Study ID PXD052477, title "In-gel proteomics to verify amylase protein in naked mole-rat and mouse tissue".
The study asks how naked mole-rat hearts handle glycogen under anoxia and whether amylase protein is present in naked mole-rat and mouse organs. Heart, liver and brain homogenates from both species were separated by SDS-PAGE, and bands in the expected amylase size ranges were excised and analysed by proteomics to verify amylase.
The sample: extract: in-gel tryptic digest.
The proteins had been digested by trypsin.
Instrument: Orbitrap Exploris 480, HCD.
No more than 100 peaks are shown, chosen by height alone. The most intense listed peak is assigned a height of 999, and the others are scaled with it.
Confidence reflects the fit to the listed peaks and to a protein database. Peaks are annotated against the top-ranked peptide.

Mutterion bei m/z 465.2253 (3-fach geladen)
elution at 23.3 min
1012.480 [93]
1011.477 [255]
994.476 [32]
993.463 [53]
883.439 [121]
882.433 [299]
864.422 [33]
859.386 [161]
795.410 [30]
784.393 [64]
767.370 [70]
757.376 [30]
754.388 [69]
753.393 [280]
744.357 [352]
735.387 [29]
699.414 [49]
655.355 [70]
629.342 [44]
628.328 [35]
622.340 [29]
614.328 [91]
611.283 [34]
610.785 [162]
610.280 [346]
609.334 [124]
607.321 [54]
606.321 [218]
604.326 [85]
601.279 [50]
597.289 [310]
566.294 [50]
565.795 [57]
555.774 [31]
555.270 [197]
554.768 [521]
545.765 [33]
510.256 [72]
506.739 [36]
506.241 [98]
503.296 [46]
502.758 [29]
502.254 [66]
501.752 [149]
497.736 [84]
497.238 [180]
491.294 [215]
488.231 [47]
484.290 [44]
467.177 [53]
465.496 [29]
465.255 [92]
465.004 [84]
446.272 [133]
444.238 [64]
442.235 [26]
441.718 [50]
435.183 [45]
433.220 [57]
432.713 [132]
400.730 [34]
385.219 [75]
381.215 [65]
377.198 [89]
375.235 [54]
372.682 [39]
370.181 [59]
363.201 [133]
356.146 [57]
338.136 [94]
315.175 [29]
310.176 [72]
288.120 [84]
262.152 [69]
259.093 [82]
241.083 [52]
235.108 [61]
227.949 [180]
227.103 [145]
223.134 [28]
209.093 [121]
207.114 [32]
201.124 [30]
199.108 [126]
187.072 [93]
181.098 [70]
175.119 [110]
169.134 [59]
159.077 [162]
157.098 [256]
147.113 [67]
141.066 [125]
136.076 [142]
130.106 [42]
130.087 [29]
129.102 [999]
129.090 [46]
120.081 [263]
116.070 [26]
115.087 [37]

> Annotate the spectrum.
y1 at 175.119, y2 at 262.152, y3 at 363.201, y4 at 491.294, y5 at 606.321, y6 at 753.393, y6(2+) at 377.198, y7 at 882.433, y7(2+) at 441.718, y8 at 1011.477, y8(2+) at 506.241, y9(2+) at 554.768, y9(3+) at 370.181, b2 at 157.098, b11(2+) at 610.280, y7-18 at 864.422, y7-18(2+) at 432.713, y8-18 at 993.463, y8-18(2+) at 497.238, y9-18(2+) at 545.765, b11-18(2+) at 601.279, a2 at 129.102, internal-EP-28 at 199.108, internal-EP-18 at 209.093, internal-EP at 227.103, internal-EE-18 at 241.083, internal-EE at 259.093, internal-EPE-18 at 338.136, internal-EPE at 356.146, Imm-F at 120.081, a2 M+1 at 130.106, y8-18(2+) M+1 at 497.736, y8(2+) M+1 at 506.739, y9(2+) M+1 at 555.270, y9(2+) M+2 at 555.774, y5 M+1 at 607.321, b11(2+) M+1 at 610.785, b11(2+) M+2 at 611.283, y7 M+1 at 883.439, y8 M+1 at 1012.480

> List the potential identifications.
GVEPEEFDKTSR, probability 99%